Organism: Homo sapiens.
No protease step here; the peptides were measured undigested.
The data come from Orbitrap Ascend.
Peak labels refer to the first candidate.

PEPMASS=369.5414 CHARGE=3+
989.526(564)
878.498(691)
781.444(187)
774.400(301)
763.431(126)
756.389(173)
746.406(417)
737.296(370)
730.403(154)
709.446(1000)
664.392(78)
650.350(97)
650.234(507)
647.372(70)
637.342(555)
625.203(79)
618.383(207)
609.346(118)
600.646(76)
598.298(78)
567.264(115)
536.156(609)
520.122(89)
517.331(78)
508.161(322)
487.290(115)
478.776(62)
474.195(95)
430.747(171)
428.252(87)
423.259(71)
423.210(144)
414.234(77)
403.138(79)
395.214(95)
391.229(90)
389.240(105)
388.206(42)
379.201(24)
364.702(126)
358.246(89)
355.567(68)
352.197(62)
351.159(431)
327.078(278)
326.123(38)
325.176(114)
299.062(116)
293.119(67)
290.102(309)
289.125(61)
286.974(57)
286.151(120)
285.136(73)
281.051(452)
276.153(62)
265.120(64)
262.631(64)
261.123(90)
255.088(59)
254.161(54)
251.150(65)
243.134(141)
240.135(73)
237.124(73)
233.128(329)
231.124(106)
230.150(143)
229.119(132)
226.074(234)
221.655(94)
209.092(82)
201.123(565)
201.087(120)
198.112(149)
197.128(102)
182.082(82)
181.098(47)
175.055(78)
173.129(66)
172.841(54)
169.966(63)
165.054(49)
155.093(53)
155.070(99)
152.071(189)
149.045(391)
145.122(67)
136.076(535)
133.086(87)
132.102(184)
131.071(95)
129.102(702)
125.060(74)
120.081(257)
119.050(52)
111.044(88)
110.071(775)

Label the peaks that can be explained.
132.102,y1 +L
389.240,y3 +KE
517.331,y4 +K
618.383,y5 +T
781.444,y6 +Y
391.229,y6²⁺
878.498,y7 +P
229.119,b2 +VE
243.134,y2-H2O
763.431,y6-H2O
430.747,y7-H2O²⁺
989.526,y8-H2O
201.123,a2
358.246,int. TKK
487.290,int. TKKE
136.076,imm. Y

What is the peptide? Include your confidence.
#1 VEPYTKKEL (prob. 99%)

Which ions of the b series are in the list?
b2.

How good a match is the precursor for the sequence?
We calculate m/z 369.5413, so the error is +0.4 ppm.

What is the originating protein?
Signal transducer and activator of transcription 1-alpha/beta (STAT1, P42224), residues 631 to 639.

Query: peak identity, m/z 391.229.
m/z 391.229 is identified as y6²⁺, representing the last 6 residues (YTKKEL), charge 2+.